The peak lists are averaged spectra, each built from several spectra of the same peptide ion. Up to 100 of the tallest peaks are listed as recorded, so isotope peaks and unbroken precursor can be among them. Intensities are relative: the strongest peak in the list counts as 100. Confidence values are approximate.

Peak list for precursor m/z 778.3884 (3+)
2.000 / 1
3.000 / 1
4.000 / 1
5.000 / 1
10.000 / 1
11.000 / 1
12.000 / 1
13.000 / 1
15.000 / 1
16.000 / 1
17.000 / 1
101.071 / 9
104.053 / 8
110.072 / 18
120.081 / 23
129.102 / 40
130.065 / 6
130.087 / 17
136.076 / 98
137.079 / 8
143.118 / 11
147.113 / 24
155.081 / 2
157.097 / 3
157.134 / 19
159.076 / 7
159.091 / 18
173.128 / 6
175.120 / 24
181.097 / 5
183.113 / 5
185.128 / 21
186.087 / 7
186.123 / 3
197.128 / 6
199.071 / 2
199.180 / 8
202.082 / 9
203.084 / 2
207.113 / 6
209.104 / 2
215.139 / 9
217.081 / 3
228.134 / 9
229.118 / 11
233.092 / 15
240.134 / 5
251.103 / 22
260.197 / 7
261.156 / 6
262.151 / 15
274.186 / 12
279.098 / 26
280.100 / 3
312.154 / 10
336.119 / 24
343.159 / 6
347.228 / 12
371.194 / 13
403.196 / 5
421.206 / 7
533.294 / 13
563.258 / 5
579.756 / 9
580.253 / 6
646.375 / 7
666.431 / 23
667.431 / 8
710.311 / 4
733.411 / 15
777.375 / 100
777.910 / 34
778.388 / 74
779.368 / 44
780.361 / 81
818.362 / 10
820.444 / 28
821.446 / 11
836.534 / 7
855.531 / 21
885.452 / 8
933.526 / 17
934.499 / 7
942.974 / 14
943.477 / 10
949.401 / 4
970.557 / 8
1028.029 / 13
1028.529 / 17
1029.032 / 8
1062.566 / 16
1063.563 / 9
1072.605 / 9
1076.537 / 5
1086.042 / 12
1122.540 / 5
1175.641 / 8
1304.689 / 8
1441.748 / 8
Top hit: YDGLDAEKHEIELSSLGESLK
ID confidence: 99%
Not ruled out: none
PTMs: none
Molecular formula: C101H161N25O38
Calculated mass: 2332.1434 Da
Bonds covered: 16 of 20
Peak identities:
110.072  imm(H)
129.102  y1-H2O
130.087  y1-NH3
136.076  imm(Y)
137.079  imm(Y) 13C
147.113  y1
199.071  int. ES-H2O
217.081  int. ES
229.118  int. LD
251.103  a2
260.197  y2
279.098  b2
280.100  b2 13C
336.119  b3
347.228  y3
533.294  y5
579.756  b10++
580.253  b10++ 13C
646.375  y6
733.411  y7
778.388  p+++
820.444  y8
821.446  y8 13C
885.452  y16++
933.526  y9
942.974  y17++
943.477  y17++ 13C
1028.029  y19++
1028.529  y19++ 13C
1029.032  y19++ 13C2
1062.566  y10
1063.563  y10 13C
1076.537  y20-H2O++
1175.641  y11
1304.689  y12
1441.748  y13

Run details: The sample derives from Escherichia coli. Fragmentation | HCD.